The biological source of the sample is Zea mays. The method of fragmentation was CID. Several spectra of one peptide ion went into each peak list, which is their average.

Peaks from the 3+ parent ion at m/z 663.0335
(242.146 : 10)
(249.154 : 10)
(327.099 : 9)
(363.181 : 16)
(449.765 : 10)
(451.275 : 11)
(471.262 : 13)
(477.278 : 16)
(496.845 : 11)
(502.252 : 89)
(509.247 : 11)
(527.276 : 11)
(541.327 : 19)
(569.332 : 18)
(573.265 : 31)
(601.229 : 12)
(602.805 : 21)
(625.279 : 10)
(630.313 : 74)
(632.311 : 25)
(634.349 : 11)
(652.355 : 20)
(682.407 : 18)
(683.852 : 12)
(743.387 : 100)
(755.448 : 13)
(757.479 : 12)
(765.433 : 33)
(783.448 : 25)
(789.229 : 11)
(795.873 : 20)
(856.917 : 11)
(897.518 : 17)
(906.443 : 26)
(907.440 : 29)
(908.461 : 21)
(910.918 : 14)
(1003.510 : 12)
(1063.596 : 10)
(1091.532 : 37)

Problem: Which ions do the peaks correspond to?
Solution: 502.252 = y4, 630.313 = y5, 743.387 = y6, 906.443 = y7, 1091.532 = y9, 602.805 = y10++, 242.146 = b3, 569.332 = b6, 682.407 = b7, 783.448 = b8, 509.247 = y8-NH3++, 765.433 = b8-H2O, 1063.596 = b11-H2O, 541.327 = a6, 755.448 = a8, 907.440 = y7 13C

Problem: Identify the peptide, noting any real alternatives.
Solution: AIGVDILTLGQYLQPTER - confident